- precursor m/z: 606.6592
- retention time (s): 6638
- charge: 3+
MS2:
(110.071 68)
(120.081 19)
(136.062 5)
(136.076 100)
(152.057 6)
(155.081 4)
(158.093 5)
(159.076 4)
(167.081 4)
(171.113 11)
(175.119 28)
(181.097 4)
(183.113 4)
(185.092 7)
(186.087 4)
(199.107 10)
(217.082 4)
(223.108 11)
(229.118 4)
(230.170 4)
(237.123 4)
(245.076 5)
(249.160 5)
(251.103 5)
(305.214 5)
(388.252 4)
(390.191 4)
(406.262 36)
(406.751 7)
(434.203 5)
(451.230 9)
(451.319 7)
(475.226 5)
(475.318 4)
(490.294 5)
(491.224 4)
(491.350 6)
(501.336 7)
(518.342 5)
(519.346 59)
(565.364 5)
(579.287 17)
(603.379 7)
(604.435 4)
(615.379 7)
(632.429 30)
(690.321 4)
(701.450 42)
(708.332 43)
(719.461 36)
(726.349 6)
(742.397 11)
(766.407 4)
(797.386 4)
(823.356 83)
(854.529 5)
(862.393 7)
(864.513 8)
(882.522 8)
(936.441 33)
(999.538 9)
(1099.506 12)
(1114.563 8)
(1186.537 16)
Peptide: [TMTpro]-TIISYIDEQFER
Probability: 99%
PTMs: a TMTpro tag on the N-terminus; Formula: C76[13C]7H129N17[15N]2O26; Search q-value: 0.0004
Assignments: Imm-F at 120.081 | Imm-Y at 136.076 | y1-NH3 at 158.093 | y1 at 175.119 | DE-CO internal at 217.082 | SY-CO internal at 223.108 | ID internal at 229.118 | DE internal at 245.076 | SY internal at 251.103 | tag ion at 305.214 | b1 at 406.262 | y3-NH3 at 434.203 | y3 at 451.230 | a2 at 491.350 | b2-H2O at 501.336 | b2 at 519.346 | y4 at 579.287 | a3 at 604.435 | b3 at 632.429 | y5-H2O at 690.321 | b4-H2O at 701.450 | y5 at 708.332 | b4 at 719.461 | y6 at 823.356 | a5 at 854.529 | b5-H2O at 864.513 | b5 at 882.522 | y7 at 936.441 | y8 at 1099.506 | y9 at 1186.537

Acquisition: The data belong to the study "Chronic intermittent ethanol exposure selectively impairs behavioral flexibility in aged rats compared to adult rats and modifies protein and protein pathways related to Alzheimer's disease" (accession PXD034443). The sample originates from Rattus norvegicus. Experimental condition: material: hippocampus; time: young adult (8 weeks old at start); extract: phosphopeptide enrichment; tmt mix: ethanol gavage and water gavage rats; fraction: 10. Digested with trypsin. The experiment used Q Exactive HF as its mass spectrometer.